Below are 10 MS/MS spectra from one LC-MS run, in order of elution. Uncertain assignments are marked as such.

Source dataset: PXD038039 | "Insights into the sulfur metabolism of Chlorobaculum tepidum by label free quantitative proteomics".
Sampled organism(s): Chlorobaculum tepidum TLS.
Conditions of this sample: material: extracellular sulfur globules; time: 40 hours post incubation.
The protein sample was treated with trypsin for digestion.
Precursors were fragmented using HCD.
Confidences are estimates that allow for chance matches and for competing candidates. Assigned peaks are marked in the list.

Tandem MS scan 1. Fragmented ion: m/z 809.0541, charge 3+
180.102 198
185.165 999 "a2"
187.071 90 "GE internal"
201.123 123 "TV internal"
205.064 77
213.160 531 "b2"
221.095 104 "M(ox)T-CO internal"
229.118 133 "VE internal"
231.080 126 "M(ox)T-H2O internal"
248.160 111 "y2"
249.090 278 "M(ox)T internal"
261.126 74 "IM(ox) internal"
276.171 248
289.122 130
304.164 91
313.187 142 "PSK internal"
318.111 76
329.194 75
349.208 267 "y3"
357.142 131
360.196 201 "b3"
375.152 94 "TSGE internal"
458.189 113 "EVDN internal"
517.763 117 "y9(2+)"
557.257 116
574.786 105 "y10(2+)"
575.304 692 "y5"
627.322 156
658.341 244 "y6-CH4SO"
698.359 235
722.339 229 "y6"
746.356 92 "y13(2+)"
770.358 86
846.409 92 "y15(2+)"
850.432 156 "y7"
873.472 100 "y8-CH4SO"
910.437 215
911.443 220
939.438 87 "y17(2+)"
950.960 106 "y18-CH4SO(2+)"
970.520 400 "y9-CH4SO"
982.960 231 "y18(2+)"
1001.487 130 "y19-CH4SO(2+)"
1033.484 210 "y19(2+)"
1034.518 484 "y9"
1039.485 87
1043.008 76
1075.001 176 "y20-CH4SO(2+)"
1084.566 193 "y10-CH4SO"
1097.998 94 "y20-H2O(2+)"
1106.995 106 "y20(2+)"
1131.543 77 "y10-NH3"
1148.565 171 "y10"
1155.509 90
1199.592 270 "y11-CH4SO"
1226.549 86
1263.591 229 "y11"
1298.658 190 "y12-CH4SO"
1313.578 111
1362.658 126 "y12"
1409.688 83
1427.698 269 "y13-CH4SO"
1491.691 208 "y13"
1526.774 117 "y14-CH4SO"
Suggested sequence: VIM(ox)TSGETVEVDNPSKM(ox)PETTK, probability 99%
Theoretical neutral mass: 2424.1400 Da | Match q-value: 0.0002 | From protein: Elongation factor 4 (lepA, Q8KCH0) | Protein positions: 382-403 | Organism: Chlorobaculum tepidum | Observed mass: 2424.140 Da

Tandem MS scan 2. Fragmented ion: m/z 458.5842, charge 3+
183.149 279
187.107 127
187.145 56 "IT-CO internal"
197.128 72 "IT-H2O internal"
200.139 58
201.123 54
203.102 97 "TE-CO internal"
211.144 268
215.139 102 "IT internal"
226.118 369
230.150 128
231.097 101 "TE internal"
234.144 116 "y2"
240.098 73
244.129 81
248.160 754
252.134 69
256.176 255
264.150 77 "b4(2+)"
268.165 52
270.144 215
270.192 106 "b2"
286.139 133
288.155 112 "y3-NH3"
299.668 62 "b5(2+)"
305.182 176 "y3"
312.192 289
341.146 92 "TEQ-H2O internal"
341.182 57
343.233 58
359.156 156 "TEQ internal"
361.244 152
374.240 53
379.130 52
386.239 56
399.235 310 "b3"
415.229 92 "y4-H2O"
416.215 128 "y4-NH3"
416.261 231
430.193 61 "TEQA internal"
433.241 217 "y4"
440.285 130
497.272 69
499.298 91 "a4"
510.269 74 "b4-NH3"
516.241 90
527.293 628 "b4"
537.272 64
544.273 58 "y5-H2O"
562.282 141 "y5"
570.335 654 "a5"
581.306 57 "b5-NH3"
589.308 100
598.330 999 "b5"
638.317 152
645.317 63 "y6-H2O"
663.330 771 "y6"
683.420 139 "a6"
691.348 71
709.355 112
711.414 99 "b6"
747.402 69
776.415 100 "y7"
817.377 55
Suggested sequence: RLEQAITEQASK, probability 99%
Theoretical neutral mass: 1372.7310 Da | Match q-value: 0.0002 | From protein: Acetylornithine aminotransferase (argD, P59316) | Protein positions: 60-71 | Organism: Chlorobaculum tepidum | Observed mass: 1372.731 Da

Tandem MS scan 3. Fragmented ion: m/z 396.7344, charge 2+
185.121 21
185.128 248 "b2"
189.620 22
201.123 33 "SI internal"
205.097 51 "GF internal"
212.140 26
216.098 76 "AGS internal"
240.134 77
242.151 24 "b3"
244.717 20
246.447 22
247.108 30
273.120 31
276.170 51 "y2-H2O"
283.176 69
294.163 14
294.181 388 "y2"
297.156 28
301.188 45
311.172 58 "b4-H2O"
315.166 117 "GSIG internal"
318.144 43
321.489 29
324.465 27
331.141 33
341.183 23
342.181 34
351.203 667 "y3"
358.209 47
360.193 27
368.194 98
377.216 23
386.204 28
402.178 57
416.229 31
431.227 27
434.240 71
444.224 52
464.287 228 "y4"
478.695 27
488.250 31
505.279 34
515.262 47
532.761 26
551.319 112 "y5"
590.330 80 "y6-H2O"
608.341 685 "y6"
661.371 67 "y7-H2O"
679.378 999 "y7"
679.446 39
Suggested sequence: IAGSIGFK, probability 99%
Theoretical neutral mass: 791.4541 Da | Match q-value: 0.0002 | From protein: Elongation factor G (fusA-1, Q8KAG9) | Protein positions: 591-598 | Organism: Chlorobaculum tepidum | Observed mass: 791.454 Da

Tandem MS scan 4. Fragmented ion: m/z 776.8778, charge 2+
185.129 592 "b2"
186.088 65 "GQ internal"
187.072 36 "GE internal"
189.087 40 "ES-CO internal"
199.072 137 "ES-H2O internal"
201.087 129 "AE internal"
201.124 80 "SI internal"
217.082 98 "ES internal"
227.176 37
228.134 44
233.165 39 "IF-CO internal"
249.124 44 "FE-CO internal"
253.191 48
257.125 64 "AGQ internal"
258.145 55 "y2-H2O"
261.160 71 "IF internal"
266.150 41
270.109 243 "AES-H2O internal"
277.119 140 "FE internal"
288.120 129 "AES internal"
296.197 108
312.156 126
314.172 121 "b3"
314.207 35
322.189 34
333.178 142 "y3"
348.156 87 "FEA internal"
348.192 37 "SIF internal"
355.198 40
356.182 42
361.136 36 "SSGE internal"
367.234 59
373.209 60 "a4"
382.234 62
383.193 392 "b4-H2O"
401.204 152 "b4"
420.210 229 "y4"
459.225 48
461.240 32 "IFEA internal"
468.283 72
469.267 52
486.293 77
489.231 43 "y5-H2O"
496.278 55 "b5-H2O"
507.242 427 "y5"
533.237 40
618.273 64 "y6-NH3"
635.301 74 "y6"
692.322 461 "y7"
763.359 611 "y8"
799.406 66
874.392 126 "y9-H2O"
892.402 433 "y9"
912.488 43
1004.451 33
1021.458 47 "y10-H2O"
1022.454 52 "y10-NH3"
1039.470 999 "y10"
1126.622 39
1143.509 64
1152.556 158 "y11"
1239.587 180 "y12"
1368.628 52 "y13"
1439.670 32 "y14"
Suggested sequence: LAESIFEAGQSSGEK, probability 99%
Theoretical neutral mass: 1551.7417 Da | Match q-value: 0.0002 | From protein: Probable cytosol aminopeptidase (pepA, Q8KD74) | Protein positions: 405-419 | Organism: Chlorobaculum tepidum | Observed mass: 1551.741 Da

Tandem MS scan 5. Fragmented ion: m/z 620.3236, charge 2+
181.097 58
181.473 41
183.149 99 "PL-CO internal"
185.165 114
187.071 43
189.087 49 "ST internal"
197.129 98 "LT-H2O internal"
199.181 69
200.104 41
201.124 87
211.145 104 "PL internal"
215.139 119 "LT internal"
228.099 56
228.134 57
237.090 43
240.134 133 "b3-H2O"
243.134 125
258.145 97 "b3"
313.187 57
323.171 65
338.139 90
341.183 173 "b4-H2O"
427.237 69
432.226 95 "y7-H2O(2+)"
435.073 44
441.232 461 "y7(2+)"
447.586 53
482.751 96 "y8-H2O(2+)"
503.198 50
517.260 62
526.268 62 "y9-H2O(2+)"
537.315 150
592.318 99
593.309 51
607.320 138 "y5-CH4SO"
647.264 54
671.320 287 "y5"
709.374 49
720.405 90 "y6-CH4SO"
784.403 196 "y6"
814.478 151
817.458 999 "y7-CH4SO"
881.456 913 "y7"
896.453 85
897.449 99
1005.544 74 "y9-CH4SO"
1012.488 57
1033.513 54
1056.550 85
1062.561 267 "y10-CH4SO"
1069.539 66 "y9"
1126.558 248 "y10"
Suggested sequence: IGSTPLTM(ox)FTR, probability 99%
Theoretical neutral mass: 1238.6329 Da | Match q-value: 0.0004 | From protein: PNPLA domain-containing protein (CT1556, Q8KC70) | Protein positions: 581-591 | Organism: Chlorobaculum tepidum | Observed mass: 1238.633 Da

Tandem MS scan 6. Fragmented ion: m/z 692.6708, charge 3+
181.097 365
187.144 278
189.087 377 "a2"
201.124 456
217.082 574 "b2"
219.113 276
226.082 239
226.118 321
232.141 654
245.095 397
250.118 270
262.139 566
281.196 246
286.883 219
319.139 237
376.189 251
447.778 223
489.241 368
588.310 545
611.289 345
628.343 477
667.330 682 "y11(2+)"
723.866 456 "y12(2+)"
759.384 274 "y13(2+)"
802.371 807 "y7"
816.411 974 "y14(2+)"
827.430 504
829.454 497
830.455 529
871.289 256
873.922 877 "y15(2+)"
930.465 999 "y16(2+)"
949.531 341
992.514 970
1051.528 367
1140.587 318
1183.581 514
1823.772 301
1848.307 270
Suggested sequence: TDLDNAILFRDPENEASR, probability 90%
Theoretical neutral mass: 2074.9920 Da | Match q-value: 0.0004 | From protein: CBS domain protein (CT1038, Q8KDK9) | Protein positions: 394-411 | Organism: Chlorobaculum tepidum | Observed mass: 2074.991 Da
Probably co-isolated: M(ox)PFYQIVAADGR, charge 2, m/z 692.34; its peaks: y2 232.141, b2 245.095, y5 489.241, y6 588.310, y8 829.454, y9 992.514

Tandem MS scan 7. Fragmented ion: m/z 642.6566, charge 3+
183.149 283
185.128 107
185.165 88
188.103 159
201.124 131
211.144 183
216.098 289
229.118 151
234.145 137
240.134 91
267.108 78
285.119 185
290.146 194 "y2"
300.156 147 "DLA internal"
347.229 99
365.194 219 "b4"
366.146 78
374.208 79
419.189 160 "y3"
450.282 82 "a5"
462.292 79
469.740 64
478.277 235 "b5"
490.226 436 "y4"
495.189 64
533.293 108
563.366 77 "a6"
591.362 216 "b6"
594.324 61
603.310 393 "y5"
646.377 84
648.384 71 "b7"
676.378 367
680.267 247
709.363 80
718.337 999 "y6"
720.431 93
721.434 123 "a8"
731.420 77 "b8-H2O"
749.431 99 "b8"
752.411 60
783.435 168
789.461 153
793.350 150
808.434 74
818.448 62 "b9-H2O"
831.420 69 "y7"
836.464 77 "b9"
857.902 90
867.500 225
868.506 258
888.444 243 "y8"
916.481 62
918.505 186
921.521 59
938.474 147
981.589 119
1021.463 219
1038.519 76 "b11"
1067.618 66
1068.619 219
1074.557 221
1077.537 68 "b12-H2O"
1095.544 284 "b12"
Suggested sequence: AGVHILGTSSDGIDLAEDR, probability 99%
Theoretical neutral mass: 1924.9490 Da | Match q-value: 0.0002 | From protein: Carbamoyl-phosphate synthase, large subunit (carB2, Q8KC34) | Protein positions: 191-209 | Organism: Chlorobaculum tepidum | Observed mass: 1924.948 Da

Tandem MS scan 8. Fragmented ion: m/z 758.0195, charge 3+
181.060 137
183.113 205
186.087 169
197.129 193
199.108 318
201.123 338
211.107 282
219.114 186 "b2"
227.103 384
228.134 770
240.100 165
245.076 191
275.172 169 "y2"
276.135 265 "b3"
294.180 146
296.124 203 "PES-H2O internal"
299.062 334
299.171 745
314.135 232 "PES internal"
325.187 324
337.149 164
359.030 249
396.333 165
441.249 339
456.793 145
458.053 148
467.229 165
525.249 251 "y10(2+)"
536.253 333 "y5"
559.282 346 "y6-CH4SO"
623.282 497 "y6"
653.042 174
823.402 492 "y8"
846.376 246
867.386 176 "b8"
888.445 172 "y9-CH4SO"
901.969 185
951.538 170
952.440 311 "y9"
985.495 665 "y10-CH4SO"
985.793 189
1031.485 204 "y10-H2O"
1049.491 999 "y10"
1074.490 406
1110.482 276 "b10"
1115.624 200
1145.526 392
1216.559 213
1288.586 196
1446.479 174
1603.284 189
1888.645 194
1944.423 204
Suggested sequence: FAGLEGYEDQLPESLSGGM(ox)QK, probability 99%
Theoretical neutral mass: 2271.0365 Da | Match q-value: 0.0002 | From protein: ABC transporter, ATP-binding protein (CT0326, Q8KFK0) | Protein positions: 124-144 | Organism: Chlorobaculum tepidum | Observed mass: 2271.037 Da

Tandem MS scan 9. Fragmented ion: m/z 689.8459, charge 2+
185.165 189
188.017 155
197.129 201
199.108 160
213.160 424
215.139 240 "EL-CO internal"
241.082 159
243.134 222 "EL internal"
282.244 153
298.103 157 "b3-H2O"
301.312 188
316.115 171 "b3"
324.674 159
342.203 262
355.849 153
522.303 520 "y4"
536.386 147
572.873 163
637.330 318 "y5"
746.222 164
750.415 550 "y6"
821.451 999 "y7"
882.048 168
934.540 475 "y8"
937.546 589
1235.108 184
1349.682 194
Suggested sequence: EGEELAIDFLSR, probability 99%
Theoretical neutral mass: 1377.6776 Da | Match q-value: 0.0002 | From protein: YicC family protein (CT0246, Q8KFS6) | Protein positions: 152-163 | Organism: Chlorobaculum tepidum | Observed mass: 1377.677 Da

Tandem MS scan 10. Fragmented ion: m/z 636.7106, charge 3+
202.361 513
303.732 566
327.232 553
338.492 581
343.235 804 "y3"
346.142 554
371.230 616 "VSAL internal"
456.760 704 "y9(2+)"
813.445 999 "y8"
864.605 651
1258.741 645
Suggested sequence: IAGTVSALLGLVGINADPVK, probability 60% or anything else, probability 40%
Observed mass: 1907.110 Da